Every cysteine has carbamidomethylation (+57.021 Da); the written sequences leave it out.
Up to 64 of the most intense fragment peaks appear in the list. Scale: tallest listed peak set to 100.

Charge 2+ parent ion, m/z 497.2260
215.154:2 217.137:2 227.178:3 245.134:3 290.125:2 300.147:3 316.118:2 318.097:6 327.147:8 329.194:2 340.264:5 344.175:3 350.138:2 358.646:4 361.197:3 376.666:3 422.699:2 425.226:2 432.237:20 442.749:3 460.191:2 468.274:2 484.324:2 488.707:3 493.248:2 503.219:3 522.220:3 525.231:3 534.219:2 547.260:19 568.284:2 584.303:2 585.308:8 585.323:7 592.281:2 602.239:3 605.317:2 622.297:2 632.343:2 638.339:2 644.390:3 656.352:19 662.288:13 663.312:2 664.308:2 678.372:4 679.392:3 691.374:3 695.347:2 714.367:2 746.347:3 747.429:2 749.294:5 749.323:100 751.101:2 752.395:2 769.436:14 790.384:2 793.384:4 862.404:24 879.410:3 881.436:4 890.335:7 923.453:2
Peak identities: 361.197 (y2), 432.237 (y3), 547.260 (y4), 662.288 (y5), 749.323 (y6), 862.404 (y7), 245.134 (b2), 344.175 (y2-NH3), 422.699 (y7-H2O^2), 217.137 (a2), 488.707 (p-NH3^2)
Interpretation: MISDDAWR (firm)
Modifications: none
Chemical formula: C42H64N12O14S
Monoisotopic mass: 992.4386 Da
Mass error: -1.1 ppm
Backbone bonds with an ion: 6 of 7
Protein: Glycosyltransferase (CCNA_01068, A0A0H3C787)
Protein positions: 391-398
Taxon: Caulobacter vibrioides

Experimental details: Sample origin: Caulobacter vibrioides NA1000. Experimental condition: strain: NA1000; material: whole cells. The peptides come from proteins digested with trypsin. The instrument in this experiment was timsTOF Pro.